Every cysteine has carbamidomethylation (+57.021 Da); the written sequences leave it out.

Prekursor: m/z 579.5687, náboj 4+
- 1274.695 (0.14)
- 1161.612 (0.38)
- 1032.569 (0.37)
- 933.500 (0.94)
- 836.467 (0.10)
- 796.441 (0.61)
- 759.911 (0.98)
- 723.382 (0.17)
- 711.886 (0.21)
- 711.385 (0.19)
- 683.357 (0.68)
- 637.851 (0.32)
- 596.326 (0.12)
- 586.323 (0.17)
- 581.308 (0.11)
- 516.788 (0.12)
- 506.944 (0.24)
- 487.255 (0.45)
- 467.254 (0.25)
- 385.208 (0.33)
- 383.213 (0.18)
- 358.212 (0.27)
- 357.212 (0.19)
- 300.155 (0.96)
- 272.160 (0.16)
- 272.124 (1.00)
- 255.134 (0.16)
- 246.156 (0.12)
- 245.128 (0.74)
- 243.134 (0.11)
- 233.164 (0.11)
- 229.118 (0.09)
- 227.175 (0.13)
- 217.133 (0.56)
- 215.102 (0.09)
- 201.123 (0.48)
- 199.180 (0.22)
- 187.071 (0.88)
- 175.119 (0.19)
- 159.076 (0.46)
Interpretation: DALLGVDIPFIEVHLSNVHAR
Reliability: 0.99
Calculated monoisotopic mass: 2314.2434 Da; Error: +1.0 ppm; Bonds covered: 14 of 20; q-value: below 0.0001; From protein: 3-dehydroquinate dehydratase (aroQ, B6ENA0); Residues: 90-110; Organism: Aliivibrio salmonicida
Peak assignments:
159.076: a2
175.119: y1
187.071: b2
199.180: int(LL-28)
201.123: int(LS)
215.102: int(VD)
217.133: int(PF-28)
227.175: int(LL)
229.118: int(DI)
243.134: int(IE)
245.128: int(PF)
246.156: y2
272.124: int(GVD)
272.160: a3
300.155: b3
358.212: int(IPF)
383.213: y3
385.208: int(LGVD)
467.254: y8^2+
487.255: int(PFIE)
506.944: y13^3+
516.788: y9^2+
581.308: y10^2+
586.323: int(PFIEV)
596.326: y5
637.851: y11^2+
683.357: y6
711.385: y12^2+
711.886: y12^2+ M+1
723.382: int(PFIEVH)
759.911: y13^2+
796.441: y7
933.500: y8
1032.569: y9
1161.612: y10
1274.695: y11

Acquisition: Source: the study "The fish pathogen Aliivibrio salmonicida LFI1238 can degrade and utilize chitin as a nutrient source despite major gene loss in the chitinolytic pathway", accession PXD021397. Biological source: Aliivibrio salmonicida LFI1238. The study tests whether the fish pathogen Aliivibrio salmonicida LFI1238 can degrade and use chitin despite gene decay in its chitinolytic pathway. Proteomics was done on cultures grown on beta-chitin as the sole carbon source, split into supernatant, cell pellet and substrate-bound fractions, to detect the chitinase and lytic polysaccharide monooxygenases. Digested with trypsin. Run on Q Exactive, fragmented with HCD.